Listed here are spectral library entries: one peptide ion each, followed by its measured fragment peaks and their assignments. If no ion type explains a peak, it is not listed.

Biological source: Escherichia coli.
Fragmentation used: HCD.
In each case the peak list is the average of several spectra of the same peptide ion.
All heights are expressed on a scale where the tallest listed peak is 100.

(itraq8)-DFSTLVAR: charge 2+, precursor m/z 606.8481
175.1202  100 (y1); 420.2392  63 (b1); 793.4633  51 (y7); 305.2120  29 (tag ion); 158.0936  23 (y1-NH3); 868.4760  21 (b5); 654.3411  19 (b3)
Confidence in the match: 0.99

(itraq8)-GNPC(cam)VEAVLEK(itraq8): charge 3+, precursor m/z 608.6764
476.2782  100 (b2); 451.3194  69 (y1); 580.3636  47 (y2); 693.4493  42 (y3); 733.3626  36 (b4); 1032.5151  29 (b7); 305.2121  23 (tag ion); 961.4748  22 (b6);
102.0562  21 (Imm-E); 832.4324  19 (b5); 362.2339  17 (b1); 562.3521  16 (y2-H2O)
Confidence in the match: 0.99

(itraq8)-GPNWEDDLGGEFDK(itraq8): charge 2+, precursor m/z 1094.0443
451.3183  100 (y1); 362.2332  95 (b1); 1118.5112  44 (b7); 305.2115  32 (tag ion); 573.3317  31 (b3); 1003.4792  26 (b6); 1069.5842  23 (y7); 956.5004  23 (y6);
888.4482  19 (b5); 566.3456  18 (y2); 731.4151  18 (a4); 713.4132  18 (y3); 759.4101  17 (b4); 1184.6053  16 (y8); 1736.7697  16 (b13); 212.1042  15 (PN internal);
899.4779  14 (y5); 1474.6786  13 (b11); 1231.5837  12 (b8); 1299.6383  12 (y9); 159.0925  10 (Imm-W)
Confidence in the match: 0.99

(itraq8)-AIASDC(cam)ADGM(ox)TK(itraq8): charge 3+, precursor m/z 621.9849
376.2487  100 (b1); 451.3184  76 (y1); 489.3340  73 (b2); 560.3722  43 (b3); 552.3667  42 (y2); 133.0440  34 (Imm-C(cam)); 305.2112  33 (tag ion); 762.4323  29 (b5);
647.4053  12 (b4)
Confidence in the match: 0.99

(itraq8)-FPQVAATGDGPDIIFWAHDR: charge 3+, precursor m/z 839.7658
452.2811  100 (b1); 110.0724  38 (Imm-H); 831.3949  38 (y6); 677.3957  38 (b3); 175.1204  37 (y1); 226.1203  35 (PQ internal); 944.4811  27 (y7); 684.3275  24 (y5);
498.2461  23 (y4); 305.2116  21 (tag ion); 213.0886  21 (PD internal); 270.1103  17 (DGP internal); 159.0929  16 (Imm-W); 776.4641  15 (b4); 1326.6710  15 (y11); 427.2080  12 (y3);
847.5020  12 (b5); 424.2917  12 (a1); 1057.5658  12 (y8); 101.0722  11 (Imm-Q); 325.1896  11 (PQV internal); 918.5355  10 (b6)
Confidence in the match: 0.99